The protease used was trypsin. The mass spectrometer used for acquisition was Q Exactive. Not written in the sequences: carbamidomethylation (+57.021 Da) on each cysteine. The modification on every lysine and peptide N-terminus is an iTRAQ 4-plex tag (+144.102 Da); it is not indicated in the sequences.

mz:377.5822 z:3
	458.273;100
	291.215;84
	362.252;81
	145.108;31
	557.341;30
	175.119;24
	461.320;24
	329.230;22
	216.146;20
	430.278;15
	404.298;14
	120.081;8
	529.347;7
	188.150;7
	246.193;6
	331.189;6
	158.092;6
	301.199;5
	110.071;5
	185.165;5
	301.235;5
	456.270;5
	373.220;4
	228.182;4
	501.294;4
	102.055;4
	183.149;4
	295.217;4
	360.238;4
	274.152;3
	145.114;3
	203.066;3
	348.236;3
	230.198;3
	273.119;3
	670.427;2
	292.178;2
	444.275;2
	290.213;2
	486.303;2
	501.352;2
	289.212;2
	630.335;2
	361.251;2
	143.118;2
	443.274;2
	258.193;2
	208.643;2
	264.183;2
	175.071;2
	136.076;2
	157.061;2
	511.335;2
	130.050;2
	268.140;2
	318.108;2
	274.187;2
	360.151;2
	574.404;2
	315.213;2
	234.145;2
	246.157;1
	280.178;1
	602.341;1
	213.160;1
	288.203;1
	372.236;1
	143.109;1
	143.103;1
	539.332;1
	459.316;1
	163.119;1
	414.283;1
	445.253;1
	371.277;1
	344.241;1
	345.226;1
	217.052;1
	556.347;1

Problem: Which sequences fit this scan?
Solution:
  ALEVLVAK - 99%

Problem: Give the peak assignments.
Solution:
  291.215 y_1
  362.252 y_2
  461.320 y_3
  574.404 y_4
  216.146 b_1
  329.230 b_2
  458.273 b_3
  557.341 b_4
  670.427 b_5
  274.187 y_1-NH3
  344.241 y_2-H2O
  345.226 y_2-NH3
  539.332 b_4-H2O
  188.150 a_1
  301.235 a_2
  430.278 a_3
  529.347 a_4
  185.165 internal VL-CO
  213.160 internal VL
  102.055 imm(E)
  145.108 cleaved tag

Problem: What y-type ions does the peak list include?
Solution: y1, y2, y3 and y4.